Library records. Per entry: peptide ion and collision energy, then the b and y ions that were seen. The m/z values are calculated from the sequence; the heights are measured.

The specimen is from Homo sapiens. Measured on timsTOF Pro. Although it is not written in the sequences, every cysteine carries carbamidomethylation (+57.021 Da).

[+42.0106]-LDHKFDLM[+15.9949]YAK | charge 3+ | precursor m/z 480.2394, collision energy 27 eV
BEGIN PEAKS
- 218.150, 77 y2
- 271.129, 82 b2
- 381.213, 68 y3
- 399.693, 70 b6++
- 408.188, 50 b3
- 452.218, 100 y7++
- 456.235, 57 b7++
- 516.265, 39 y8++
- 528.249, 53 y4
- 529.752, 60 b8++
- 536.283, 27 b4
- 584.795, 75 y9++
- 641.333, 51 y5
- 642.308, 69 y10++
- 683.351, 40 b5
- 756.360, 26 y6
- 798.378, 10 b6
- 903.428, 33 y7
- 911.462, 58 b7
- 1031.523, 20 y8
END PEAKS

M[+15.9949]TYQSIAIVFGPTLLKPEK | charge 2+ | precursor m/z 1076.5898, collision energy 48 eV
BEGIN PEAKS
- 373.208, 100 y3
- 412.154, 87 b3
- 501.303, 34 y4
- 540.212, 30 b4
- 614.387, 72 y5
- 627.244, 26 b5
- 727.471, 33 y6
- 740.328, 53 b6
- 811.365, 57 b7
- 924.450, 88 b8
- 982.593, 71 y9
- 1023.518, 29 b9
- 1129.662, 26 y10
- 1227.608, 17 b11
- 1228.730, 26 y11
- 1341.814, 53 y12
- 1412.851, 15 y13
END PEAKS

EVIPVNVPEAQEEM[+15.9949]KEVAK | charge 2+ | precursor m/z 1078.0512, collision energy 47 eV
BEGIN PEAKS
- 218.150, 52 y2
- 229.118, 74 b2
- 342.202, 86 b3
- 439.255, 45 b4
- 446.261, 52 y4
- 574.356, 47 y5
- 652.366, 100 b6
- 721.391, 46 y6
- 751.435, 79 b7
- 850.434, 49 y7
- 977.530, 25 b9
- 979.477, 11 y8
- 1107.535, 35 y9
- 1178.572, 49 y10
- 1404.667, 25 y12
- 1503.736, 52 y13
- 1617.779, 39 y14
END PEAKS

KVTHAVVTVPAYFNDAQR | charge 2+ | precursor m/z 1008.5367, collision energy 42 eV
BEGIN PEAKS
- 374.215, 81 y3
- 466.277, 24 b4
- 489.242, 49 y4
- 537.314, 84 b5
- 636.383, 66 b6
- 735.451, 38 b7
- 750.353, 11 y6
- 836.499, 48 b8
- 935.567, 100 b9
- 1081.506, 90 y9
- 1266.720, 12 b12
- 1281.622, 10 y11
- 1380.691, 46 y12
- 1479.759, 65 y13
END PEAKS

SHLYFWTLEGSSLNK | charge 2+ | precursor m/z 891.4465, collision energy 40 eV
BEGIN PEAKS
- 225.098, 40 b2
- 261.156, 73 y2
- 338.182, 100 b3
- 461.272, 45 y4
- 501.246, 49 b4
- 548.304, 45 y5
- 605.325, 50 y6
- 648.314, 25 b5
- 734.368, 29 y7
- 834.393, 8 b6
- 847.452, 15 y8
- 935.441, 42 b7
- 948.500, 29 y9
- 1134.579, 23 y10
END PEAKS

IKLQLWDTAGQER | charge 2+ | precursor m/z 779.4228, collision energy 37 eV
BEGIN PEAKS
- 242.186, 17 b2
- 304.162, 23 y2
- 355.270, 53 b3
- 483.329, 26 b4
- 489.242, 16 y4
- 560.279, 65 y5
- 596.413, 89 b5
- 661.326, 59 y6
- 776.353, 100 y7
- 782.492, 30 b6
- 897.519, 36 b7
- 962.433, 30 y8
- 1075.517, 30 y9
- 1203.575, 24 y10
- 1254.684, 7 b11
- 1316.659, 18 y11
END PEAKS

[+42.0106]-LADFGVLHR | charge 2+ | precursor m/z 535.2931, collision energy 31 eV
BEGIN PEAKS
- 227.139, 36 b2
- 312.178, 34 y2
- 342.166, 50 b3
- 425.262, 57 y3
- 489.234, 38 b4
- 524.330, 38 y4
- 546.256, 62 b5
- 581.352, 100 y5
- 645.324, 21 b6
- 728.420, 44 y6
- 758.408, 16 b7
- 843.447, 79 y7
- 895.467, 15 b8
- 914.484, 69 y8
END PEAKS

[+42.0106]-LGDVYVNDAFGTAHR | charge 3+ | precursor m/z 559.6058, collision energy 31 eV
BEGIN PEAKS
- 271.146, 48 y5++
- 312.178, 30 y2
- 328.150, 100 b3
- 383.215, 34 y3
- 427.219, 24 b4
- 437.712, 24 y8++
- 484.263, 36 y4
- 494.733, 32 y9++
- 541.284, 91 y5
- 544.268, 26 y10++
- 590.282, 37 b5
- 625.799, 22 y11++
- 688.353, 49 y6
- 689.350, 24 b6
- 759.390, 12 y7
- 761.358, 16 y14++
- 874.417, 28 y8
- 918.420, 17 b8
- 988.460, 18 y9
- 989.457, 21 b9
- 1087.528, 19 y10
- 1250.591, 9 y11
END PEAKS

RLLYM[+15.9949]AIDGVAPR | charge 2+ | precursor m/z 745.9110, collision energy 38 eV
BEGIN PEAKS
- 383.277, 17 b3
- 499.299, 100 y5
- 546.340, 38 b4
- 727.410, 9 y7
- 764.412, 24 b6
- 798.447, 49 y8
- 992.523, 54 b8
- 1219.650, 52 b11
END PEAKS

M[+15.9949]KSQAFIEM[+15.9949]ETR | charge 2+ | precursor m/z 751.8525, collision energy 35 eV
BEGIN PEAKS
- 276.138, 86 b2
- 276.167, 72 y2
- 363.170, 53 b3
- 405.209, 100 y3
- 491.228, 61 b4
- 552.245, 79 y4
- 562.265, 39 b5
- 681.287, 61 y5
- 709.334, 72 b6
- 794.371, 14 y6
- 822.418, 49 b7
- 941.440, 75 y7
- 951.460, 57 b8
- 1012.477, 83 y8
- 1140.535, 51 y9
- 1227.538, 46 b10
- 1227.567, 92 y10
END PEAKS